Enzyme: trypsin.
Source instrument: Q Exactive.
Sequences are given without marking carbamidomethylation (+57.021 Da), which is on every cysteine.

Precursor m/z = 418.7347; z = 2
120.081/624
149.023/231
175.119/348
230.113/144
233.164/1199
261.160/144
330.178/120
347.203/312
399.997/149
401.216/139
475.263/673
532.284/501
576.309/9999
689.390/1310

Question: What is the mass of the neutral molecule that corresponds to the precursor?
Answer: The neutral mass is 835.455 Da, from (m/z − 1.00728) × 2.

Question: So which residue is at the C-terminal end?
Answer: That is arginine (R).

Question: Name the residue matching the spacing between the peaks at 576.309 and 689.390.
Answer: The separation is 113.081, consistent with leucine or isoleucine (L/I) at residue mass 113.084.

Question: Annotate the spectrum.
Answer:
  120.081 imm(F)
  175.119 y1
  230.113 TQ internal
  233.164 a2
  261.160 b2
  330.178 y3-NH3
  347.203 y3
  475.263 y4
  576.309 y5
  689.390 y6

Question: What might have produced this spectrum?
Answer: FITQTAR 99%